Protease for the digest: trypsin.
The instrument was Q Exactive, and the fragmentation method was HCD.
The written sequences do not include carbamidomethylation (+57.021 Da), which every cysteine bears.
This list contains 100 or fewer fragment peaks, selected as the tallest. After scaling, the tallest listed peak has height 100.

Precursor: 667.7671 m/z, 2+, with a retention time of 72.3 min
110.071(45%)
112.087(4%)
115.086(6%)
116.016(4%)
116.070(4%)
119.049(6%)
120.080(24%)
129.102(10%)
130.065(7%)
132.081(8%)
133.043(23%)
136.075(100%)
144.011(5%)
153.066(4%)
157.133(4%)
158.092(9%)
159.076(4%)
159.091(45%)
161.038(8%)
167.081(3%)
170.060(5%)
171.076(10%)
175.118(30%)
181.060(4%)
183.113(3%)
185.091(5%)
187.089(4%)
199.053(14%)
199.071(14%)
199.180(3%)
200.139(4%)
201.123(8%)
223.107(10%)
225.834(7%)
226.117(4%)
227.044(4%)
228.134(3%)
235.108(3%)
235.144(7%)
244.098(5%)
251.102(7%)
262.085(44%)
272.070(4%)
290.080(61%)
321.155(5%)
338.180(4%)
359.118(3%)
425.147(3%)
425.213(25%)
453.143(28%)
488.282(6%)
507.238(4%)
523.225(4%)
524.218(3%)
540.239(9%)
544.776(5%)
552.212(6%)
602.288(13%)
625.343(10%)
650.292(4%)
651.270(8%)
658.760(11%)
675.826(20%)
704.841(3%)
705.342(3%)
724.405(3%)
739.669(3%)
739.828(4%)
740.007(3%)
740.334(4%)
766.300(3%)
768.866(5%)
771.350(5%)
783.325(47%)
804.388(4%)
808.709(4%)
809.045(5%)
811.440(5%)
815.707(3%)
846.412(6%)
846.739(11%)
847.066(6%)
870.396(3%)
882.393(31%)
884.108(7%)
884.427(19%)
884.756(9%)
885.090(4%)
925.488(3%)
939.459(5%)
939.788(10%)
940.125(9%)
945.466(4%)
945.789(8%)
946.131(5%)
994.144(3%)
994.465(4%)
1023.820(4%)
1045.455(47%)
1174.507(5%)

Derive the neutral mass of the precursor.
Computed: 1333.520 Da. Method: (m/z − 1.00728) × 2.

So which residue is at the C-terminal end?
Residue: arginine (R).

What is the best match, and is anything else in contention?
CEYVDQDSYR (99%)

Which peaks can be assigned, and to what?
imm R-NH3 = 112.09, a1+ = 133.04, imm Y = 136.08, y1-NH3+ = 158.09, y1+ = 175.12, int SY-CO = 223.11, int SY = 251.10, a2+ = 262.09, b2-H2O+ = 272.07, b2+ = 290.08, y2-NH3+ = 321.16, y2+ = 338.18, int DQD = 359.12, a3+ = 425.15, y3+ = 425.21, b3+ = 453.14, a4+ = 524.22, y4+ = 540.24, b4+ = 552.21, y5-H2O+ = 650.29, y5-NH3+ = 651.27, parent-H2O++ = 658.76, y6-NH3+ = 766.30, y6+ = 783.33, y7+ = 882.39, y8+ = 1045.46, y9+ = 1174.51

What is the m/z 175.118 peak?
m/z 175.118 is due to y1+, that is, the last residue (R), charge 1+.